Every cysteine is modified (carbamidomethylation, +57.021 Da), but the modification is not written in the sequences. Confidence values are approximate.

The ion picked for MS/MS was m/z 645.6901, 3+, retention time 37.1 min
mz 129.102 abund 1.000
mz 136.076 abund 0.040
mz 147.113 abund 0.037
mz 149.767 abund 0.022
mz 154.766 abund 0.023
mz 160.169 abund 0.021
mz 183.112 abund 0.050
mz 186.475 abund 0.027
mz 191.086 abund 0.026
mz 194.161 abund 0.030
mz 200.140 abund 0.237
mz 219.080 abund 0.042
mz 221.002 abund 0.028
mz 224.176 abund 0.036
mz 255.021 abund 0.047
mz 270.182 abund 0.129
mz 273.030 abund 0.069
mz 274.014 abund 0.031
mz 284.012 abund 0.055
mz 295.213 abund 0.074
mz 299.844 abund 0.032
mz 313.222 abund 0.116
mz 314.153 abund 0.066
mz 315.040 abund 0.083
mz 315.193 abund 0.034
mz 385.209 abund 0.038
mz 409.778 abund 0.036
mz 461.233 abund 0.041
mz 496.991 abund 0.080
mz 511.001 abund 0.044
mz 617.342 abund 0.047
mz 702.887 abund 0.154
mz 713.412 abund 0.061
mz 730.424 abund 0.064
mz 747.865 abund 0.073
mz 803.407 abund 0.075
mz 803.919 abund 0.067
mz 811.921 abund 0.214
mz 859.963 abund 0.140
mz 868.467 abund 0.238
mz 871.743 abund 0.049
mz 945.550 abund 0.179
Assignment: AKLSMINTMSKIRGQEK
Probability correct: 99%
Formula: C81H147N25O25S2 | Theoretical neutral mass: 1934.0441 Da | Bonds covered: 8 of 16 | From protein: Endophilin-A1 (SH3GL2, Q99962) | Protein's organism: Homo sapiens
Interpreted peaks: y1-H2O at 129.102; y1 at 147.113; b2-NH3 at 183.112; int. SM-CO at 191.086; b2 at 200.140; int. SM at 219.080; b3-H2O at 295.213; b3 at 313.222; y4 at 461.233; y5 at 617.342; y12++ at 702.887; y6 at 730.424; y14-NH3++ at 803.407; y14++ at 811.921; y15-NH3++ at 859.963; y15++ at 868.467; y8 at 945.550

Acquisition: The sample is from Homo sapiens. Cleavage enzyme: trypsin. Fragmentation was done with HCD.